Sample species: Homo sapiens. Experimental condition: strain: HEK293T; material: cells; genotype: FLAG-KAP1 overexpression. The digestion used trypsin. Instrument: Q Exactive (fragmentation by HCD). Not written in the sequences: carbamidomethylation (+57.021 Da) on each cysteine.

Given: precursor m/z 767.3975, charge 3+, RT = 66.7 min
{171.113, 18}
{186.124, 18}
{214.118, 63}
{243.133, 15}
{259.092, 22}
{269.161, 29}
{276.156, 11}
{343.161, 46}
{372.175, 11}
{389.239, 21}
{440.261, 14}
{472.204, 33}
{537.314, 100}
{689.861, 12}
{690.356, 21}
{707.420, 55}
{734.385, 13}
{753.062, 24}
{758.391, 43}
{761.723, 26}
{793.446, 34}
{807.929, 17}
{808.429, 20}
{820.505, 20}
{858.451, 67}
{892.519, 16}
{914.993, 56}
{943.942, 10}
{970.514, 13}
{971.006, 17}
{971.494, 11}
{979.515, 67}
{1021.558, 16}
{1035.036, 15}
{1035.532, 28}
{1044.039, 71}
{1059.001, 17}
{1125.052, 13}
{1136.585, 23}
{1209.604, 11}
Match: [Carbamyl]-GLEEITVHNKDEVYQILEK 0.75 or something else 0.25
Fragment ions:
{171.113, 18} ?
{186.124, 18} a(2)
{214.118, 63} b(2)
{243.133, 15} LE internal
{259.092, 22} EE internal
{269.161, 29} ?
{276.156, 11} y(2)
{343.161, 46} b(3)
{372.175, 11} LEE internal
{389.239, 21} y(3)
{440.261, 14} ?
{472.204, 33} b(4)
{537.314, 100} ?
{689.861, 12} y(11)(2+)
{690.356, 21} ?
{707.420, 55} ?
{734.385, 13} ?
{753.062, 24} ?
{758.391, 43} y(12)(2+)
{761.723, 26} precursor-NH3(3+)
{793.446, 34} y(6)
{807.929, 17} y(13)(2+)
{808.429, 20} y(13)(2+)+i
{820.505, 20} ?
{858.451, 67} y(14)(2+)
{892.519, 16} y(7)
{914.993, 56} y(15)(2+)
{943.942, 10} ?
{970.514, 13} y(16)-H2O(2+)
{971.006, 17} y(16)-NH3(2+)
{971.494, 11} ?
{979.515, 67} y(16)(2+)
{1021.558, 16} y(8)
{1035.036, 15} y(17)-H2O(2+)
{1035.532, 28} y(17)-NH3(2+)
{1044.039, 71} y(17)(2+)
{1059.001, 17} ?
{1125.052, 13} ?
{1136.585, 23} y(9)
{1209.604, 11} ?